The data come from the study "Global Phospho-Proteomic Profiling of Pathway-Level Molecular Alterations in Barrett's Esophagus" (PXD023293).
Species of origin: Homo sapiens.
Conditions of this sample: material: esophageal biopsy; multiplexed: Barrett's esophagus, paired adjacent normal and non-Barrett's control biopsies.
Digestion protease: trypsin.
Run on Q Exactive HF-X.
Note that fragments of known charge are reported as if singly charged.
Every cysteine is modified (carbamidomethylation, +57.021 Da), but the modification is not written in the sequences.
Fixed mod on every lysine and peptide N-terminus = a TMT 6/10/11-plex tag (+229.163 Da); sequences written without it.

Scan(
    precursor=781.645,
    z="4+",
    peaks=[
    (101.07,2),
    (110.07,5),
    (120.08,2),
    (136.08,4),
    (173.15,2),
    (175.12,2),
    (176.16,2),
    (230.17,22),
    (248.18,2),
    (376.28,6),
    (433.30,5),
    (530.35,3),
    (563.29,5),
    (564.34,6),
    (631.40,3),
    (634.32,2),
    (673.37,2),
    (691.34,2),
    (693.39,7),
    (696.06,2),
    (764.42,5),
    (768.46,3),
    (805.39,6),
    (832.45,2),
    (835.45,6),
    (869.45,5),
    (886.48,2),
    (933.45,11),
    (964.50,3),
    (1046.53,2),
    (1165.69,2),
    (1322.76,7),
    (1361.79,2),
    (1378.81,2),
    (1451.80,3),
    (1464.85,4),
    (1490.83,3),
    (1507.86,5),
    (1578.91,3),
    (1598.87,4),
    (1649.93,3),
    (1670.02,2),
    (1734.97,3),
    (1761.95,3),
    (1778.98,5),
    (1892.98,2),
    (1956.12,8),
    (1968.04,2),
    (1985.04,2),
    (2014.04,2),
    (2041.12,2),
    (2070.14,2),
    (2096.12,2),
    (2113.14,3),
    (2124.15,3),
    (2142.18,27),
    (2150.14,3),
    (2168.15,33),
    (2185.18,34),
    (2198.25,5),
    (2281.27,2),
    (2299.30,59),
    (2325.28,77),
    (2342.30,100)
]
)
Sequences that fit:
#1 WM[+15.9949]AGNQLPSGCYANVGNLLHTAM[+15.9949]K, 0.90
Mods: oxidation on M2 and oxidation on M23 | Formula: C130[13C]8H217N35[15N]2O39S3 | Monoisotopic mass: 3122.5506 Da | Bond coverage: 8 of 23 | Stretches of unproven order: W1-M2, P8-L19, H20-M23
Annotation: 376.28 y1, 832.45 y5, 563.29 b2, 634.32 b3, 691.34 b4, 805.39 b5, 933.45 b6, 1046.53 b7, 530.35 y3-CH4SO, 631.40 y4-CH4SO, 768.46 y5-CH4SO, 1165.69 y9-CH4SO, 2014.04 y17-CH4SO, 869.45 b6-CH4SO, 101.07 immonium Q, 110.07 immonium H, 136.08 immonium Y, 230.17 whole tag